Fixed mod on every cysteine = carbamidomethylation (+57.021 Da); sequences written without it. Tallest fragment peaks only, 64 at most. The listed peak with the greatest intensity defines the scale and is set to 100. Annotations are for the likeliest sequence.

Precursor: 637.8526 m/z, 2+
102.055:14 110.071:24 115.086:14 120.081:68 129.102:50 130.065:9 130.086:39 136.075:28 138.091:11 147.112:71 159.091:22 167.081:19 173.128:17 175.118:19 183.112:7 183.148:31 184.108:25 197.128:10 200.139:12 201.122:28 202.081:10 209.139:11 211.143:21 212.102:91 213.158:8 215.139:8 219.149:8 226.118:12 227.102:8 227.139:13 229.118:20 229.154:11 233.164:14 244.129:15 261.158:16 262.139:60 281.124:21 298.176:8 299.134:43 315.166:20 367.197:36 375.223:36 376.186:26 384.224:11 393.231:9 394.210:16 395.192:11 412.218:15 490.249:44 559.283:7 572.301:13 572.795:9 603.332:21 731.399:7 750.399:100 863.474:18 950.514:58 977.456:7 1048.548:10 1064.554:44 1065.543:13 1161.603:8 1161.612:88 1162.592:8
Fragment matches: 120.081 (imm(F)); 129.102 (y1-18); 130.086 (y1-17); 147.112 (y1); 173.128 (internal SI-28); 183.112 (internal SI-18); 183.148 (a2); 184.108 (internal PN-28); 201.122 (internal SI); 202.081 (internal NS); 211.143 (b2); 212.102 (internal PN); 229.118 (internal ID); 233.164 (internal IF-28); 244.129 (y2-18); 261.158 (internal IF); 262.139 (y2); 281.124 (internal PNS-18); 299.134 (internal PNS); 315.166 (internal NSI); 375.223 (y3); 376.186 (internal FID); 384.224 (a4); 394.210 (b4-18); 395.192 (b4-17); 412.218 (b4); 490.249 (y4); 559.283 (internal PNSIF); 572.301 (y10-18^2); 572.795 (y10-17^2); 603.332 (y5); 750.399 (y6); 863.474 (y7); 950.514 (y8); 1064.554 (y9); 1161.612 (y10)
Call: IPNSIFIDIDK (firm)
PTMs: none
Elemental formula: C59H95N13O18
Calculated mass: 1273.6918 Da
Bond coverage: 10 of 10
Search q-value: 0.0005
Stretches of unproven order: none

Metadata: Sample origin: Saccharomycopsis capsularis. Experimental condition: strain: NRRL Y-17639; genotype: wild type; material: cells; medium: YPD agar; time: vegetative growth, 3 days. Digest: trypsin. Mass spectrometer used: Q Exactive. The software merged each recognised isotope cluster into one peak at charge 1.